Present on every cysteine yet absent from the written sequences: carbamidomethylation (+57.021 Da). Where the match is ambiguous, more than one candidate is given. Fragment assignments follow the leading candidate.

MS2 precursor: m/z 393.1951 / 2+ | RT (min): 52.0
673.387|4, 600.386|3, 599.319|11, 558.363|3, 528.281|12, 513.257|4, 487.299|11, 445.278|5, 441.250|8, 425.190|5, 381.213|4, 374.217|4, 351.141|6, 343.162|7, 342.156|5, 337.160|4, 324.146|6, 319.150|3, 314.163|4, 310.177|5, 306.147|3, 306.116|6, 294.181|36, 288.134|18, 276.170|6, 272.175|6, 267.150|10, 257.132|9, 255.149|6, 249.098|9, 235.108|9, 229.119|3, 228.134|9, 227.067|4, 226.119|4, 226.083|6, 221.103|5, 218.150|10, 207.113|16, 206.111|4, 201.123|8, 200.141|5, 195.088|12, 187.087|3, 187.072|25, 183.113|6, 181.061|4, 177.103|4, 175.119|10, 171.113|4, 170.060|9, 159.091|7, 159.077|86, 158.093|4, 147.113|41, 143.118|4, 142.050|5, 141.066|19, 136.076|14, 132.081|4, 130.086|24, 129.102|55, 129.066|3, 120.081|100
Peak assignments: 147.113 = y1 +K; 294.181 = y2 +F; 441.250 = y3 +F; 528.281 = y4 +S; 599.319 = y5 +A; 187.072 = b2 +DA; 129.102 = y1-H2O; 130.086 = y1-NH3; 276.170 = y2-H2O; 159.077 = a2; 207.113 = internal SF-CO; 235.108 = internal SF; 288.134 = internal ASF-H2O; 306.147 = internal ASF; 120.081 = immonium F
Candidate sequences:
- DAASFFK 98%
Mods: none | Mass error: +0.1 ppm | Matched intensity: 60% | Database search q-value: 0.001 | Protein's organism: Treponema denticola | Observed mass: 784.376 Da | Residues whose order the peaks leave open: D1-A2

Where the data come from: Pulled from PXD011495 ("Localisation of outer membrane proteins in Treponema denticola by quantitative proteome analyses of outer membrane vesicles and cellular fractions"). The sample is from Treponema denticola ATCC 35405. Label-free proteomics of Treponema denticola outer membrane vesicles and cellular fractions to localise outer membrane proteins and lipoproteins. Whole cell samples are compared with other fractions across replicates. The protein sample was treated with trypsin for digestion. The instrument in this experiment was Q Exactive.